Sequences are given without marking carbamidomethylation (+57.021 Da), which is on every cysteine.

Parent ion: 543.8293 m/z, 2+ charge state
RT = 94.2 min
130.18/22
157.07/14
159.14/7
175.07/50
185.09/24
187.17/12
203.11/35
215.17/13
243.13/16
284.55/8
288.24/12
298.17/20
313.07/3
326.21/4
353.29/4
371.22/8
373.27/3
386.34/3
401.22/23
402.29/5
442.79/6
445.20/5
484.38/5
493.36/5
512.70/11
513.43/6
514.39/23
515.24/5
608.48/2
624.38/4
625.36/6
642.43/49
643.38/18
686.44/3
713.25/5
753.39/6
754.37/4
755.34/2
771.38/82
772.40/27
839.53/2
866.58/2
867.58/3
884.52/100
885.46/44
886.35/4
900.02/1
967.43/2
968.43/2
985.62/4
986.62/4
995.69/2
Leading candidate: TTLEQLLIR
Posterior probability: 0.99
Runners-up: nothing close
Modifications: none
Formula: C48H87N13O15
Precursor mass error: -0.4 ppm
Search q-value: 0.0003
Protein match: Transformation/transcription domain-associated protein (trrap, A0A0R4ITC5)
Residues: 1197-1205
Observed mass: 1085.644 Da
Order not shown by the fragments: I8-R9
What each peak is: {"y1-H2O": 157.07, "y1 or a2": 175.07, "b2-H2O": 185.09, "b2": 203.11, "y2": 288.24, "b3-H2O": 298.17, "y6^2": 386.34, "y3": 401.22, "y3 M+1": 402.29, "y7^2": 442.79, "b4": 445.20, "y8^2": 493.36, "y4": 514.39, "y4 M+1": 515.24, "y5-H2O": 624.38, "y5-NH3": 625.36, "y5": 642.43, "y5 M+1": 643.38, "b6": 686.44, "y6-H2O": 753.39, "y6": 771.38, "y6 M+1": 772.40, "y7-H2O": 866.58, "y7-NH3": 867.58, "y7": 884.52, "y7 M+1": 885.46, "y8": 985.62}

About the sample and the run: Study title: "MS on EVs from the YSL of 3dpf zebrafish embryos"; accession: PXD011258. The biological material was derived from Danio rerio. Protein digestion was performed with trypsin. How were the spectra acquired? On LTQ Orbitrap, using HCD. Fragment masses are of low resolution, good to about 0.5 m/z.